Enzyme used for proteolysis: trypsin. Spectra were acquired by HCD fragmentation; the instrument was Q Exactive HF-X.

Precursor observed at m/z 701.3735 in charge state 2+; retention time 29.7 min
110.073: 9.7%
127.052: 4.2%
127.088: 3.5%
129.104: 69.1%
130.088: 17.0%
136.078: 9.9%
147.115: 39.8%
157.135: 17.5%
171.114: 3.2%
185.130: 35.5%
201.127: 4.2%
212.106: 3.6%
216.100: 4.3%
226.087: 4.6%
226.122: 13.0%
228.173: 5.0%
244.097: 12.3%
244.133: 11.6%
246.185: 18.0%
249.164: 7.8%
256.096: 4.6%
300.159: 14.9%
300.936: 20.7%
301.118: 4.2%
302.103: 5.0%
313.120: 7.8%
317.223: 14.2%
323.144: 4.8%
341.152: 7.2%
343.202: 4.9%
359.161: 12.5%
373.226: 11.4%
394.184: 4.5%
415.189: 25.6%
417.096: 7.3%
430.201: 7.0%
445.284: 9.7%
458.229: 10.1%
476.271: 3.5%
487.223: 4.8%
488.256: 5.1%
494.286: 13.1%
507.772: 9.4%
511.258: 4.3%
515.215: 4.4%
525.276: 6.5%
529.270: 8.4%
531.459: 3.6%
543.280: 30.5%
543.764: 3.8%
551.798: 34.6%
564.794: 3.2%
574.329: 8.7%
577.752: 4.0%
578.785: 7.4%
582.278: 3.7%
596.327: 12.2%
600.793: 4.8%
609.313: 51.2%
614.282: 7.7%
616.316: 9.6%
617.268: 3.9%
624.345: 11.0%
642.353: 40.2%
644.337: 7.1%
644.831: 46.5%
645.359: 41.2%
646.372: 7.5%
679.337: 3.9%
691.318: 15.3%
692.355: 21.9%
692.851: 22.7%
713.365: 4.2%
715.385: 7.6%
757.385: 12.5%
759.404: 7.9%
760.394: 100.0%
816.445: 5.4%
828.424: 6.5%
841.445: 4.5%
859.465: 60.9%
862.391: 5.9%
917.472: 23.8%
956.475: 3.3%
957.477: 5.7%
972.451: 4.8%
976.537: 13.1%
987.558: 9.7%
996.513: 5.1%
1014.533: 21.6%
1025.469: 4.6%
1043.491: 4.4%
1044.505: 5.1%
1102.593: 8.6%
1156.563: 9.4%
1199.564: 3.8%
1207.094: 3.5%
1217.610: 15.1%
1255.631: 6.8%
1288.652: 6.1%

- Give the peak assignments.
  147.115 -> y1 +K | 246.185 -> y2 +V | 317.223 -> y3 +A | 445.284 -> y4 +Q | 574.329 -> y5 +E | 645.359 -> y6 +A | 760.394 -> y7 +N[Deamidated] | 859.465 -> y8 +V | 987.558 -> y9 +K | 494.286 -> y9^2+ | 1102.593 -> y10 +D | 551.798 -> y10^2+ | 1217.610 -> y11 +D | 609.313 -> y11^2+ | 1288.652 -> y12 +A | 644.831 -> y12^2+ | 185.130 -> b2 +IA | 300.159 -> b3 +D | 415.189 -> b4 +D | 543.280 -> b5 +K | 642.353 -> b6 +V | 757.385 -> b7 +N[Deamidated] | 828.424 -> b8 +A | 957.477 -> b9 +E | 1156.563 -> b11 +QA | 578.785 -> b11^2+ | 1255.631 -> b12 +V | 129.104 -> y1-H2O | 130.088 -> y1-NH3 | 228.173 -> y2-H2O | 841.445 -> y8-H2O | 600.793 -> y11-NH3^2+ | 525.276 -> b5-H2O | 624.345 -> b6-H2O | 157.135 -> a2 | 171.114 -> internal AV | 244.133 -> internal DK | 302.103 -> internal ADD | 343.202 -> internal DKV | 359.161 -> internal DDK | 430.201 -> internal ADDK | 458.229 -> internal DDKV

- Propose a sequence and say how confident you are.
  IADDKVN[Deamidated]AEQAVK
Conf.: confident
Other possibilities: n/a

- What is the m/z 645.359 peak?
  That peak, m/z 645.359, is y6: the last 6 residues (AEQAVK), charge 1+.

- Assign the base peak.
  The peak at m/z 760.394 is assigned to y7, which represents the last 7 residues (NAEQAVK), charge 1+.

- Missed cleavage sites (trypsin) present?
  1 altogether: after K5.

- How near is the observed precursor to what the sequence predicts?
  Using the theoretical m/z of 701.3646, one obtains an error of +12.6 ppm.